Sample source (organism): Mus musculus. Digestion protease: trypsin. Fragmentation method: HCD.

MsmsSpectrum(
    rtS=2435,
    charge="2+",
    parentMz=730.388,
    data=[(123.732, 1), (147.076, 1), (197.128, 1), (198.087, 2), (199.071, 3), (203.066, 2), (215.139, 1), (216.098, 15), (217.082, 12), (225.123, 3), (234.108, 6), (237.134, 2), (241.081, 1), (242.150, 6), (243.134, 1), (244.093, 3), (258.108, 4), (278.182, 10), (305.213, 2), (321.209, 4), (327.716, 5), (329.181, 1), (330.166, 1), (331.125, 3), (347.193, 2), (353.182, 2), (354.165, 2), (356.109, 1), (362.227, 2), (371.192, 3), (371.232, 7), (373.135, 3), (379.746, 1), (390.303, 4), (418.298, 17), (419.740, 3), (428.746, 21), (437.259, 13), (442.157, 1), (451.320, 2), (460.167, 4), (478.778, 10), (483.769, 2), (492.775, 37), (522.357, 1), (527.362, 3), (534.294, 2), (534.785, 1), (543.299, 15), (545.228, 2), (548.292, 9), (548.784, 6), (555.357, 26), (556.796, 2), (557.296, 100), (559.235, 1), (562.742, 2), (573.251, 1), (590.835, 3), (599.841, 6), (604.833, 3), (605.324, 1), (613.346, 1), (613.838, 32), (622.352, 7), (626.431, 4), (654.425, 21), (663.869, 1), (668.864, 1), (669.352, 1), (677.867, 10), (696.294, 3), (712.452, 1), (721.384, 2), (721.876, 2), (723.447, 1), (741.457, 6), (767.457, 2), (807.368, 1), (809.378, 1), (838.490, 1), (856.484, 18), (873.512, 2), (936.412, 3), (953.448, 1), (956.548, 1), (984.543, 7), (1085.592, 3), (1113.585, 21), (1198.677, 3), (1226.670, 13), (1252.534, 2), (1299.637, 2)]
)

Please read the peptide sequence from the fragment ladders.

The precursor appears at m/z 730.388 with charge 2+; its neutral mass is 1458.761 Da.

b series from the N-terminal end, starting value H+ (1.007):
b1 418.298: +417.291 = L/I with the terminal +304.21
b2 555.357: +137.059 = H
b3 654.425: +99.068 = V
b4 741.457: +87.032 = S
b5 856.484: +115.027 = D
b6 984.543: +128.059 = Q
b7 1113.585: +129.042 = E
b8 1226.670: +113.085 = L/I
Final b -> MH+ less water: 215.09 = possibly N + T, or Q + S

Reading, N- to C-terminus: (+304.21)-LHVSDQEL[215.09 Da] (unresolved stretches are given as masses). Each L may be isoleucine.

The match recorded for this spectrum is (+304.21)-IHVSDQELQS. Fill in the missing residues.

Gap 215.09 -> QS (215.091)
Total: 1458.764 Da calculated, 1458.761 Da from the precursor.

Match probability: 99%
Ion assignments: 203.066: internal-SD | 215.139: internal-EL-CO | 216.098: y2-H2O | 217.082: y2-NH3 | 225.123: internal-EL-H2O | 234.108: y2 | 237.134: internal-HV | 242.150: internal-LQ | 243.134: internal-EL | 244.093: internal-DQ | 258.108: internal-QE | 305.213: tag ion | 329.181: y3-H2O | 330.166: y3-NH3 | 331.125: internal-SDQ | 347.193: y3 | 353.182: internal-QEL-H2O | 371.192: internal-QEL | 373.135: internal-DQE | 390.303: a1 | 418.298: b1 | 419.740: b5-H2O^2 | 428.746: b5^2 | 460.167: internal-SDQE | 483.769: b6-H2O^2 | 492.775: b6^2 | 527.362: a2 | 548.292: b7-H2O^2 | 548.784: b7-NH3^2 | 555.357: b2 | 557.296: b7^2 | 604.833: b8-H2O^2 | 605.324: b8-NH3^2 | 613.838: b8^2 | 626.431: a3 | 654.425: b3 | 668.864: b9-H2O^2 | 669.352: b9-NH3^2 | 677.867: b9^2 | 721.384: precursor-H2O^2 | 721.876: precursor-NH3^2 | 723.447: b4-H2O | 741.457: b4 | 856.484: b5 | 956.548: a6 | 984.543: b6 | 1085.592: a7 | 1113.585: b7 | 1198.677: a8 | 1226.670: b8